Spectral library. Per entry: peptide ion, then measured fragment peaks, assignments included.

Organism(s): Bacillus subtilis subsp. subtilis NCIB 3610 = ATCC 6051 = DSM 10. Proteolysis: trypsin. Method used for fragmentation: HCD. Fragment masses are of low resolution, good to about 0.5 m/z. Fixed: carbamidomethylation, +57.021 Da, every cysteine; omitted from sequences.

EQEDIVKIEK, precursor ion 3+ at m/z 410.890
201.1; 508
212.2; 432
213.2; 248
223.1; 168
227.1; 175
228.2; 279
229.2; 288
240.1; 817
241.1; 423
242.1; 206
243.2; 298
245.1; 213
251.0; 244
258.1; 566 b2
259.2; 285
260.1; 175
269.9; 173
276.2; 600 y2
291.3; 216
309.0; 476 y5++
312.2; 168
314.2; 141
323.2; 144
325.2; 164
340.2; 198
341.2; 195
351.2; 163
352.2; 293
353.2; 173
356.3; 189
365.5; 527 y6++
371.2; 201 y3-H2O
377.1; 151
389.2; 696 y3
390.3; 224 y3 13C
393.3; 414
394.1; 353
399.3; 318
403.1; 144
405.2; 140
414.4; 138
422.8; 843 y7++
441.2; 202
442.3; 139
449.1; 239
467.2; 306
469.2; 208
470.3; 240
478.2; 333 b8++
479.0; 641
484.2; 196 b4-H2O
488.0; 189
499.2; 156
500.3; 144
517.3; 999 y4
518.3; 380 y4 13C
519.3; 170
533.6; 191
534.3; 240
542.7; 331
543.5; 383
581.3; 387
616.3; 798 y5
617.3; 315 y5 13C
Assignment confidence: 99%

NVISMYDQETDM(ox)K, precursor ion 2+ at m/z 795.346
201.2; 120
212.8; 45
214.1; 999 b2
215.1; 87
219.0; 46
230.2; 81
235.2; 49
244.2; 59
253.2; 63
258.0; 71
283.0; 66
294.1; 321 y2
300.2; 58
309.1; 83 b3-H2O
310.1; 95 b3-NH3
314.1; 69
315.1; 60
327.3; 281 b3
328.1; 59
342.0; 49
345.1; 72
365.0; 49
381.2; 50
396.2; 176 b4-H2O
397.2; 52
407.2; 59
409.1; 64 y3
414.2; 115 b4
446.2; 112
456.2; 50
474.0; 62
510.2; 193 y4
512.7; 44
532.2; 85
536.1; 58
561.0; 51
575.1; 45
613.1; 44
625.1; 43
627.8; 48
639.1; 113 y5
649.8; 56
663.9; 44
703.2; 57
717.2; 53
749.3; 49 y6-H2O
750.2; 82 y6-NH3
752.1; 51
767.1; 124 y6
770.1; 46
777.3; 89
818.3; 112
819.3; 61
828.6; 46
882.2; 140 y7
882.9; 56
981.3; 149
982.2; 102
1045.3; 172 y8
1046.3; 58 y8 13C
1112.4; 101
1176.4; 83 y9
1177.4; 47 y9 13C
1199.4; 261
Assignment confidence: 99%

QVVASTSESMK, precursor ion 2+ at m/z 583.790
200.4; 243
201.2; 53
204.1; 42
209.2; 72
210.1; 371 b2-H2O
211.1; 110
228.2; 339 b2
240.2; 56
258.2; 55
275.2; 52
278.1; 110 y2
282.2; 183 y5-H2O++
299.3; 37 a3
304.1; 36
309.2; 199 b3-H2O
310.2; 485 b3-NH3
311.2; 66
327.2; 129 b3
341.1; 60
354.0; 33
359.2; 40
365.1; 266 y3
366.2; 45 y3 13C
372.4; 52
380.1; 95 b4-H2O
381.3; 149
387.2; 35
397.9; 62
410.2; 46
412.0; 46
440.1; 43
450.1; 51
456.1; 34
458.2; 35
461.3; 45
468.3; 40 b5-NH3
474.1; 35
476.2; 36 y4-H2O
494.1; 82 y4
524.2; 34
526.9; 44
539.2; 51
549.2; 54
551.3; 33
556.1; 40
563.0; 39
566.1; 163
567.2; 193
574.9; 999 precursor-H2O++
581.2; 184 y5
682.2; 270 y6
683.3; 79 y6 13C
751.1; 54
769.2; 739 y7
770.3; 182 y7 13C
784.3; 46 b8-H2O
822.3; 83 y8-H2O
840.3; 883 y8
841.3; 275 y8 13C
871.3; 61 b9-H2O
921.3; 48 y9-H2O
939.4; 973 y9
940.5; 303 y9 13C
1038.5; 39 y10
Assignment confidence: 99%